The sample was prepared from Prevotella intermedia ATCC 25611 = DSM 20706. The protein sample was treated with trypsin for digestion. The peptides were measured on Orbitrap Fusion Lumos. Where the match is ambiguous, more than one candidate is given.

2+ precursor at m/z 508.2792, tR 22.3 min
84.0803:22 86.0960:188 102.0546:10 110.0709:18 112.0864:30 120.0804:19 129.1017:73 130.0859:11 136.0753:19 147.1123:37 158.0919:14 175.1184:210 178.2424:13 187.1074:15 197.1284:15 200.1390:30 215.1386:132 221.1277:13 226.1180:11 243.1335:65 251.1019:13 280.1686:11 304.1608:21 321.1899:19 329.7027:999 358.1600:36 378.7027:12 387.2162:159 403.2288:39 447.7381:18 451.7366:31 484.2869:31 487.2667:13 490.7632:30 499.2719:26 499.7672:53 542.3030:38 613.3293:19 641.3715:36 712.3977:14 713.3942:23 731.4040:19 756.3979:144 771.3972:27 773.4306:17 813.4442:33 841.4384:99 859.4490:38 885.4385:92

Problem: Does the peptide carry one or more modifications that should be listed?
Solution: No.

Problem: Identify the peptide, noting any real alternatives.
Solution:
- LEDVRVER - very high

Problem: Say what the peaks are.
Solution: 329.7027: y_5²⁺, 175.1184: y_1, 86.0960: immonium L/I, 387.2162: y_6²⁺, 756.3979: y_6-NH3, 215.1386: a_2, 841.4384: b_7, 885.4385: y_7-NH3, 243.1335: b_2, 499.7672: precursor-NH3²⁺, 403.2288: y_3, 542.3030: y_4-NH3, 358.1600: b_3, 641.3715: y_5-NH3, 813.4442: a_7, 484.2869: internal-VRVE, 451.7366: y_7²⁺, 112.0864: immonium R-NH3, 499.2719: precursor-H2O²⁺, 304.1608: y_2, 613.3293: b_5, 321.1899: y_5-NH3²⁺, 773.4306: y_6, 712.3977: b_6, 158.0919: y_1-NH3, 378.7027: y_6-NH3²⁺, 280.1686: y_4²⁺, 102.0546: immonium E

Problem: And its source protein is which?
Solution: Elongation factor P (efp, A0A2A6EID5), residues 60 to 67.

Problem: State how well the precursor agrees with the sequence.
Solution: Theoretical m/z = 508.2802, thus error = -1.9 ppm.

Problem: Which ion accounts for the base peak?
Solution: The ion y_5²⁺ gives the peak at m/z 329.7027; it corresponds to the last 5 residues (VRVER), charge 2+.

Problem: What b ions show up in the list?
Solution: b2, b3, b5, b6 and b7.